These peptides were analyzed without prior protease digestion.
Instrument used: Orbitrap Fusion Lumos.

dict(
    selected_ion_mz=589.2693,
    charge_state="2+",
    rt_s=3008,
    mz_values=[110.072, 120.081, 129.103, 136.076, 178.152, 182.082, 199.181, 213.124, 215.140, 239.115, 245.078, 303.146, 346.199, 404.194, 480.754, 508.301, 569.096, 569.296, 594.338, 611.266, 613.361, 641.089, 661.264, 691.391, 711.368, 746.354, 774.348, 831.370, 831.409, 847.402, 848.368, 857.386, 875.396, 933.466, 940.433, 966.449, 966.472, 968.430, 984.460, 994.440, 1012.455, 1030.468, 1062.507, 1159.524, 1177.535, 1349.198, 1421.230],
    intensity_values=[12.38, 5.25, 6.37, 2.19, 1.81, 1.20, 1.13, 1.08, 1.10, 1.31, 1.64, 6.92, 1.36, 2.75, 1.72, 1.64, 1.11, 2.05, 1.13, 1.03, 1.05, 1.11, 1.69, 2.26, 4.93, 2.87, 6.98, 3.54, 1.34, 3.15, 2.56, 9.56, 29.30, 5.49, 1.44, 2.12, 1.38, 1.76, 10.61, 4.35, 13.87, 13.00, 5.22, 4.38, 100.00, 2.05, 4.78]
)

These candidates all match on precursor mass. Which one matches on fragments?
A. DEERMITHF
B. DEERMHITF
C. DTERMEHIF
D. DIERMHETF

The peptide is DEERMITHF (A).

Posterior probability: 99%
Peaks accounted for:
- 110.072: H immonium
- 120.081: F immonium
- 245.078: b2
- 303.146: y2
- 404.194: y3
- 661.264: b5
- 746.354: a6
- 774.348: b6
- 847.402: a7
- 857.386: b7-H2O
- 875.396: b7
- 933.466: y7
- 984.460: a8
- 994.440: b8-H2O
- 1012.455: b8
- 1062.507: y8
- 1177.535: p